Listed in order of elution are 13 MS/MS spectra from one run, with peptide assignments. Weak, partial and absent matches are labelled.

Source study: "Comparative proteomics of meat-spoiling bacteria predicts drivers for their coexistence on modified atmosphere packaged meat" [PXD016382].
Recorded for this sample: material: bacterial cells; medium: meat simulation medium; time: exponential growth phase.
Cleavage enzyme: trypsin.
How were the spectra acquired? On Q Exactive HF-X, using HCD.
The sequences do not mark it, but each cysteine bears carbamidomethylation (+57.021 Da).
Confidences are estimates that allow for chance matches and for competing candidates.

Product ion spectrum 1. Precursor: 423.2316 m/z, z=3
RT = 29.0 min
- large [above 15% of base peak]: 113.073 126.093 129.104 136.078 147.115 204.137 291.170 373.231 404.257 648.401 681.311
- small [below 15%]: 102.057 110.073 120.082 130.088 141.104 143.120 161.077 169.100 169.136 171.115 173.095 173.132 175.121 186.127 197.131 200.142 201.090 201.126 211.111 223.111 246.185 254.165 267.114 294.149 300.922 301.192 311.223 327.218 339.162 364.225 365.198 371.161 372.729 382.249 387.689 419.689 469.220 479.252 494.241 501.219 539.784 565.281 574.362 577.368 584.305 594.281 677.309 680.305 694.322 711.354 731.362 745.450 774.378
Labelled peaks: no assignments
Best hit: none found

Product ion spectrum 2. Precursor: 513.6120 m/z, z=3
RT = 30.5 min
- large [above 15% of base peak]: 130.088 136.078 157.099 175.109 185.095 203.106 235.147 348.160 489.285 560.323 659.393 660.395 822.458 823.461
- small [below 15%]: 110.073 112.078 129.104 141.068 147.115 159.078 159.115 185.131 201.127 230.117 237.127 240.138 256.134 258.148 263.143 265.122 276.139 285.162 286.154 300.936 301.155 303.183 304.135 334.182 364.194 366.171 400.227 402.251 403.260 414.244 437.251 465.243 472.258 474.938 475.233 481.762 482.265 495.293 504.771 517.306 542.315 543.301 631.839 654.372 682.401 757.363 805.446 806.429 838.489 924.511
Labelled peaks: no assignments
Best hit: unassigned

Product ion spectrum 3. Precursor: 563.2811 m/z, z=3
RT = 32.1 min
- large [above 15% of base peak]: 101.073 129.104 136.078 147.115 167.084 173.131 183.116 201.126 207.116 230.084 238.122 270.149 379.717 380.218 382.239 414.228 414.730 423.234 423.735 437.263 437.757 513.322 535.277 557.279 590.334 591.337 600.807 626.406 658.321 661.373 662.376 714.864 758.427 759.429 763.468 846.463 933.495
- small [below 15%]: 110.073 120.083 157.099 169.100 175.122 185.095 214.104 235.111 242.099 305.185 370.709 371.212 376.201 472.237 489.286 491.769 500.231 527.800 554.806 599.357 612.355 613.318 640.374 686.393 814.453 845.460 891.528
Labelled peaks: y1+ +R at 175.122 | y4++ +DAN at 238.122 | y6+ +KR at 759.429 | y6++ at 380.218 | y7+ +S at 846.463 | y7++ at 423.735 | y11++ at 658.321 | y12++ +L at 714.864 | y5-H2O+ at 613.318 | y6-H2O++ at 371.212 | y7-H2O++ at 414.730 | b2-H2O+ at 242.099 | prec-H2O+++ at 557.279 | imm. H at 110.073
Best hit: CVLSNHMSKRDANR (tentative)

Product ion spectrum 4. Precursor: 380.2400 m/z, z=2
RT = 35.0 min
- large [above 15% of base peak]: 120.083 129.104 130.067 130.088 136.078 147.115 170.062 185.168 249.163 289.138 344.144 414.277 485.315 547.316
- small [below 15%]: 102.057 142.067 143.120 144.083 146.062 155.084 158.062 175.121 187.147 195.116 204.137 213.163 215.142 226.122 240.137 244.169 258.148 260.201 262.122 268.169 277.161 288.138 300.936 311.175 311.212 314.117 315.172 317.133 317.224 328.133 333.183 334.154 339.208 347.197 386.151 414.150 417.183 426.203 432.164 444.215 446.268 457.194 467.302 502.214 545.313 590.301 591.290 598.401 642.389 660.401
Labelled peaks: y1+ +K at 147.115 | y2+ +G at 204.137 | y3+ +E at 333.183 | y4+ +L at 446.268 | y5+ +T at 547.316 | y6+ +L at 660.401 | b2+ +VL at 213.163 | y1-H2O+ at 129.104 | y1-NH3+ at 130.088 | y3-H2O+ at 315.172 | y6-H2O+ at 642.389 | a2+ at 185.168 | imm. E at 102.057
Best hit: VLTLEGK (good)
PTMs: none
Further peaks fit a co-eluting peptide: YIAPGIK (2+, m/z 381.24): y2+ at 260.201 | y3+ at 317.224 | y4+ at 414.277 | y5+ at 485.315 | y6+ at 598.401

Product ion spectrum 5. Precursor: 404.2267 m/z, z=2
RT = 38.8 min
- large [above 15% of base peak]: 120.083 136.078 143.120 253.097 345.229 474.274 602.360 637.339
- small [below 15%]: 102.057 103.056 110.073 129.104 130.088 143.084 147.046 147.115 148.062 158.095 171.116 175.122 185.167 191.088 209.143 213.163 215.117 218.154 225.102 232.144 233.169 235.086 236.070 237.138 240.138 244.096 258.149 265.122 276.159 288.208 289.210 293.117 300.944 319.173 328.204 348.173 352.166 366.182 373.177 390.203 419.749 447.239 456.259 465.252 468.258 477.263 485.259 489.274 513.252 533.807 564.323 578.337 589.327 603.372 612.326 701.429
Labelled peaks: y1+ +R at 175.122 | y2+ +G at 232.144 | y3+ +I at 345.229 | y4+ +E at 474.274 | y5+ +Y at 637.339 | y5++ at 319.173 | b2+ +GL at 171.116 | y1-NH3+ at 158.095 | y2-NH3+ at 215.117 | y3-NH3+ at 328.204 | y4-H2O+ at 456.259 | a2+ at 143.120 | imm. E at 102.057 | imm. Y at 136.078
Best hit: GLYEIGR (good)
PTMs: none

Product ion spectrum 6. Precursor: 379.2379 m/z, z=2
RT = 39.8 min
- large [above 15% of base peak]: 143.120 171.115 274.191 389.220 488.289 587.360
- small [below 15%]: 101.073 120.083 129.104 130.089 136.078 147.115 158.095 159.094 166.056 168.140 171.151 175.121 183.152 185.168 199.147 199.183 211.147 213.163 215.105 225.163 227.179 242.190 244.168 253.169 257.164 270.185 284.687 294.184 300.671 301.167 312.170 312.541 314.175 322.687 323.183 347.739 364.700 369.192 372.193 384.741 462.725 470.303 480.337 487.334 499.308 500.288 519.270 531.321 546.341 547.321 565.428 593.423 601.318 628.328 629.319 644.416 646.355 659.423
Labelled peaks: y1+ +R at 175.121 | y2+ +V at 274.191 | y3+ +D at 389.220 | y4+ +V at 488.289 | y5+ +V at 587.360 | y5++ at 294.184 | b2+ +GL at 171.115 | b3+ +V at 270.185 | y1-NH3+ at 158.095 | y2-NH3+ at 257.164 | y3-NH3+ at 372.193 | a2+ at 143.120 | a3+ at 242.190 | VV-CO internal at 171.151 | LV-CO internal at 185.168 | VV internal at 199.147 | LV internal at 213.163 | VD internal at 215.105 | VVD internal at 314.175
Best hit: GLVVDVR (fair)

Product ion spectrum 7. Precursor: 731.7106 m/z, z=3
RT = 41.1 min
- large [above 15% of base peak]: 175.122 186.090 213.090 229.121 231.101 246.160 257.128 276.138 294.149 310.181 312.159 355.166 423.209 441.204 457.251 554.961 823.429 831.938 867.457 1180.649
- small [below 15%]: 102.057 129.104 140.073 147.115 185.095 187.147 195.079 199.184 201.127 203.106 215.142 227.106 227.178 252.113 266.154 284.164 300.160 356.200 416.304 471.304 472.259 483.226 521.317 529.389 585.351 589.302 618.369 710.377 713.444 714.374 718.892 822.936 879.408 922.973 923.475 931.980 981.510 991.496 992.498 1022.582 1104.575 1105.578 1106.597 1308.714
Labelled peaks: no assignments
Best hit: no confident match

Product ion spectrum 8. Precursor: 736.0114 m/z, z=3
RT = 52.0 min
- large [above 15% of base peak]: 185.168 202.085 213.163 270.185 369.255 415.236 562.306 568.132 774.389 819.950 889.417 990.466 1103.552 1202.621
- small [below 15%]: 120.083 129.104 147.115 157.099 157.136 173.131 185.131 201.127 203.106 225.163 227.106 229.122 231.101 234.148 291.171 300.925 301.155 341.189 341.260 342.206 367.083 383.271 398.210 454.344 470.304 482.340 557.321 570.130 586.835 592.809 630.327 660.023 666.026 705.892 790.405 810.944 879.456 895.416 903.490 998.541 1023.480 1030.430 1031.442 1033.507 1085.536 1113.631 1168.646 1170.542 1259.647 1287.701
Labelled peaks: no assignments
Best hit: none found

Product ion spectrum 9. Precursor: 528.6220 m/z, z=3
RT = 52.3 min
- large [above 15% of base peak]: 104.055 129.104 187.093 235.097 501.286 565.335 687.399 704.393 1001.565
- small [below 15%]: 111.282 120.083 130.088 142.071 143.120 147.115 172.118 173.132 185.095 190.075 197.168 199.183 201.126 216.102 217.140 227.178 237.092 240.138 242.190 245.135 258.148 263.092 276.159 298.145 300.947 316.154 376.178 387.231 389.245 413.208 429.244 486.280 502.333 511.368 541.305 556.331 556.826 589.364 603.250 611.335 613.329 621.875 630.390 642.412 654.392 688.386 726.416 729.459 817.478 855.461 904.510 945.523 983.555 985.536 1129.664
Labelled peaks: no assignments
Best hit: not identified

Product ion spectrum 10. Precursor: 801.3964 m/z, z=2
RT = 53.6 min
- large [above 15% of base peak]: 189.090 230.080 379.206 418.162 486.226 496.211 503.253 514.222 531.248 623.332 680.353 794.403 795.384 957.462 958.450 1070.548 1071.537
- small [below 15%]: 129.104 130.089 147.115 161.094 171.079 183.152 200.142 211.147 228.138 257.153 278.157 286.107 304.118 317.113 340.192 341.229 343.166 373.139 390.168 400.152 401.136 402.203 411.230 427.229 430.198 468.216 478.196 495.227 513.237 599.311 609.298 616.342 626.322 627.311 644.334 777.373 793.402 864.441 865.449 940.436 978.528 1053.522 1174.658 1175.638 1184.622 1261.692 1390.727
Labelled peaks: no assignments
Best hit: no reliable match

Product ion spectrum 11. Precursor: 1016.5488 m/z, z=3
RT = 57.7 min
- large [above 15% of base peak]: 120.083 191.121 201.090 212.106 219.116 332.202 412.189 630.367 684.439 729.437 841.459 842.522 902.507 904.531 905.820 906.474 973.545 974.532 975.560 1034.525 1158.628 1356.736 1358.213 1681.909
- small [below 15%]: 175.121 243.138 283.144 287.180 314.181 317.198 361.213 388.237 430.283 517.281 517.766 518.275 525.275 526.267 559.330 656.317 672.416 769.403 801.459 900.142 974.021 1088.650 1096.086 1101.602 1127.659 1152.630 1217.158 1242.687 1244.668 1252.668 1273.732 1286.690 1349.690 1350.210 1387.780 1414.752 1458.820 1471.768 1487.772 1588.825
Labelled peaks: no assignments
Best hit: no confident match

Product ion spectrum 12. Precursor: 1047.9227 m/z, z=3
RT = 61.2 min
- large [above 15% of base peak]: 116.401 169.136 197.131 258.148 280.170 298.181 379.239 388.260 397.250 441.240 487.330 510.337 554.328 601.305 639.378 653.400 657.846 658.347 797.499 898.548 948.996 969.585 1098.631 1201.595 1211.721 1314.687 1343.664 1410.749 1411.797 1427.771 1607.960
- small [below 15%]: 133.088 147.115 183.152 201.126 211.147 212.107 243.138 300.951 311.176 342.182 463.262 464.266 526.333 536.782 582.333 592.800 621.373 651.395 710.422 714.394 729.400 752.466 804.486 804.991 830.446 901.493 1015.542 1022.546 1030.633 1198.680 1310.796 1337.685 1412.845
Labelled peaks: no assignments
Best hit: not identified

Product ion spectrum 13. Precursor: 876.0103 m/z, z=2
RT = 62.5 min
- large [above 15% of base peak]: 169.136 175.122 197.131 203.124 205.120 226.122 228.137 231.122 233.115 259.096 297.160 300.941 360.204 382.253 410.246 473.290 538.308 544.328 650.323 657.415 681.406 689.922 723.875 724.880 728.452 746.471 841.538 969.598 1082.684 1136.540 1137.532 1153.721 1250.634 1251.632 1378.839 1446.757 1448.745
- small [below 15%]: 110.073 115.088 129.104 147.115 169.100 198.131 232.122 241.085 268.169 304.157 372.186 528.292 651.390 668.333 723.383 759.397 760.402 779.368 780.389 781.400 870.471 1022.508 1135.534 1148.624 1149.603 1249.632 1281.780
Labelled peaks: no assignments
Best hit: no peptide assigned